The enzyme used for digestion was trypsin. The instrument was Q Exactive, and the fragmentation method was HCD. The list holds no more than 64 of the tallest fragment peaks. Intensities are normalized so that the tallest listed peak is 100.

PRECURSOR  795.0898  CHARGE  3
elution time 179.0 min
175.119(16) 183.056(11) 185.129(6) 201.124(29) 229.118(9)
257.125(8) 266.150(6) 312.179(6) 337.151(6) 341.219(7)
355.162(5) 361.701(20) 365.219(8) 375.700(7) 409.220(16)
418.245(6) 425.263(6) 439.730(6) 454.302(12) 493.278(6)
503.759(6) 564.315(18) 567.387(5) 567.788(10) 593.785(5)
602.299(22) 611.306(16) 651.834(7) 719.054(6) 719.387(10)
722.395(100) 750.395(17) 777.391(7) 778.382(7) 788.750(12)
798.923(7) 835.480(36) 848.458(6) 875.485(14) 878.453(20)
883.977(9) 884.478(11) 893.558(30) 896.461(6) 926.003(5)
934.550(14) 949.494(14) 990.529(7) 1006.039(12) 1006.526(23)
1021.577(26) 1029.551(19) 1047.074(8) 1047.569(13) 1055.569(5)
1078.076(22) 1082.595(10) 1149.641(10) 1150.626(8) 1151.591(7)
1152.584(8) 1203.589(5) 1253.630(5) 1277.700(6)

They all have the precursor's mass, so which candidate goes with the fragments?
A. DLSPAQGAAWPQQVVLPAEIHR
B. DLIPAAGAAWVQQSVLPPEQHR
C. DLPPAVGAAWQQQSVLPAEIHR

C: DLPPAVGAAWQQQSVLPAEIHR.

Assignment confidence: secure
What each peak is:
ion	m/z
y1	175.119
y2	312.179
y3	425.263
y6	722.395
y6++	361.701
y7	835.480
y7++	418.245
y8	934.550
y9	1021.577
y10	1149.641
y11	1277.700
y19++	1029.551
y20++	1078.076
y20+++	719.054
b2	229.118
a2	201.124
internal QQ	257.125
internal PPA	266.150
internal PPAV	365.219
internal PPAVGA	493.278
y20+++ 13C	719.387
Probably co-isolated: ALGVLIKPPGAGLLIR, charge 2, m/z 794.52; its peaks: b2 185.129, b4 341.219, b5 454.302, b6 567.387, y9 893.558